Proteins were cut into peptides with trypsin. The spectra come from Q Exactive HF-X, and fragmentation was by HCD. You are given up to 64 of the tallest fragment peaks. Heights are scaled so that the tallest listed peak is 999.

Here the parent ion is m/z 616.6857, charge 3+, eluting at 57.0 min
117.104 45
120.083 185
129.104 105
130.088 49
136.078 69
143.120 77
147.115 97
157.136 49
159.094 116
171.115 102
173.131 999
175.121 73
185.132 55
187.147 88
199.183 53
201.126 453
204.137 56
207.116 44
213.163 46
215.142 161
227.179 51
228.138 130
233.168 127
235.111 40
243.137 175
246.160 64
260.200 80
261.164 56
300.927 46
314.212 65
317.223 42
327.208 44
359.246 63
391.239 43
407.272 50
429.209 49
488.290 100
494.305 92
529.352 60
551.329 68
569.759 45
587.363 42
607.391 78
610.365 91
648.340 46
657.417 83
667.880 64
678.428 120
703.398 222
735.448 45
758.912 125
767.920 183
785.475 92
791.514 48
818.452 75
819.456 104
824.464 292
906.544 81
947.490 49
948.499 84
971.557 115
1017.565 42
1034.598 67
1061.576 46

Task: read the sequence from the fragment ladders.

At charge 3+, a precursor m/z of 616.6857 gives a neutral mass of 1847.035 Da.

y ladder (C-terminus first), start = water + proton (19.018):
y1 147.115: +128.097 = K
y2 260.200: +113.085 = L/I
y3 407.272: +147.072 = F
y4 494.305: +87.033 = S
y5 607.391: +113.086 = L/I
y6 678.428: +71.037 = A
y7 791.514: +113.086 = L/I
y8 906.544: +115.030 = D
y9 1034.598: +128.054 = Q
Last y ion to whole peptide (MH+): 813.44 = unidentified residues

For the b series, read from the N-terminus and start from a proton (1.007):
b2 201.126: +200.119 = a gap consistent with L/I + S, or T + V
b3 314.212: +113.086 = L/I

From b 314.212, y 1034.598 and the neutral mass: 500.24 = unidentified residues

Combined: (200.119 Da)L(500.24 Da)QDLALSFLK. These steps give only the mass of each gap. Each L may be isoleucine.

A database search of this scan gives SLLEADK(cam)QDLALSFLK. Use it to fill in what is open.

- SL: calculated 200.116, observed 200.119
- EADK(cam): calculated 500.223, observed 500.24
The peptide's calculated mass is 1847.004 Da.

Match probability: 85%
Fragment matches: {"147.115": "y1 +K", "260.200": "y2 +L", "407.272": "y3 +F", "204.137": "y3++", "494.305": "y4 +S", "607.391": "y5 +L", "678.428": "y6 +A", "791.514": "y7 +L", "906.544": "y8 +D", "1034.598": "y9 +Q", "610.365": "y10++ +K(cam)", "667.880": "y11++ +D", "703.398": "y12++ +A", "767.920": "y13++ +E", "824.464": "y14++ +L", "201.126": "b2 +SL", "314.212": "b3 +L", "129.104": "y1-H2O", "130.088": "y1-NH3", "758.912": "y13-H2O++", "173.131": "a2", "157.136": "int. LA-CO", "185.132": "int. LA", "199.183": "int. LL-CO", "207.116": "int. SF-CO", "215.142": "int. LE-CO", "227.179": "int. LL", "233.168": "int. FL-CO", "235.111": "int. SF", "243.137": "int. LE", "261.164": "int. FL", "120.083": "immonium F"}